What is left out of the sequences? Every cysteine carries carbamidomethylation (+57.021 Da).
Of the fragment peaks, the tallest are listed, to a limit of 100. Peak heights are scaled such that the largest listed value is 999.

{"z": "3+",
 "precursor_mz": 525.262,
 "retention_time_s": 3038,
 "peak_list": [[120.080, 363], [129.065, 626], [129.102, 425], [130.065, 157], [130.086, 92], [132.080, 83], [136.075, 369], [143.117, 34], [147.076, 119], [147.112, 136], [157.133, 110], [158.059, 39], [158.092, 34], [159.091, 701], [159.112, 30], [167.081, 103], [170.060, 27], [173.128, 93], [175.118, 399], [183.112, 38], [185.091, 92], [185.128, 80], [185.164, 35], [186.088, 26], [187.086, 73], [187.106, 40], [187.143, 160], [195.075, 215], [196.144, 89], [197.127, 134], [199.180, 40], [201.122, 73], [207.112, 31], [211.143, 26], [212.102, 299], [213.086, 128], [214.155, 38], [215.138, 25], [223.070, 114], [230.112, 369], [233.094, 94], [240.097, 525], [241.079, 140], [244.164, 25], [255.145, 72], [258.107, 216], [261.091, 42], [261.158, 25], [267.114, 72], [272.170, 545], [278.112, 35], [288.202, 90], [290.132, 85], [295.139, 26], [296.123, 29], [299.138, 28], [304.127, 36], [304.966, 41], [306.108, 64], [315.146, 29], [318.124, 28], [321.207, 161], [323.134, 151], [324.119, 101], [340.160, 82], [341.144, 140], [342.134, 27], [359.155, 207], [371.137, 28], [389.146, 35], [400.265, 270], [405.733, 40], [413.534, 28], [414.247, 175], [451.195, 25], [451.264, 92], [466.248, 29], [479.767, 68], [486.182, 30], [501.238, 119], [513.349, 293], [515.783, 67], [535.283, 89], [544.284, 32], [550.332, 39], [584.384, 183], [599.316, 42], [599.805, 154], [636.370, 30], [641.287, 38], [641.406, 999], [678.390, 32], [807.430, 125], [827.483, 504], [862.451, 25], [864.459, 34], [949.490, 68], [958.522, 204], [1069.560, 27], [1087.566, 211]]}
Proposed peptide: EQTQEMWGALKPR
Conf.: almost certain, 99%
Modified residues: none
Intensity explained: 60%
Measured neutral mass: 1572.764 Da
Order not shown by the fragments: E1-Q2
Assignments:
internal GA 129.065
internal AL-CO 157.133
y1-NH3 158.092
imm(W) 159.091
y1 175.118
internal AL 185.128
a2 230.112
internal EM-CO 233.094
b2-H2O 240.097
b2-NH3 241.079
y2-NH3 255.145
b2 258.107
internal EM 261.091
y2 272.170
internal MW-CO 290.132
internal WGA 315.146
internal MW 318.124
y6^2 321.207
b3-H2O 341.144
b3 359.155
internal QEM-H2O 371.137
internal QEM 389.146
y3 400.265
y7-NH3^2 405.733
y7^2 414.247
y8^2 479.767
y4 513.349
y9-H2O^2 535.283
y9^2 544.284
y5 584.384
y10-H2O^2 599.316
y10-NH3^2 599.805
y6 641.406
y7 827.483
y8 958.522
y9-H2O 1069.560
y9 1087.566

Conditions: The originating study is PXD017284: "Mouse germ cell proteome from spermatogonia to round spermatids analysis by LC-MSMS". The sample comes from Mus musculus. Sample conditions: material: male germ cells; fraction: fraction 3. Proteins were digested with trypsin. Tandem mass spectra were obtained on Q Exactive HF by means of HCD fragmentation.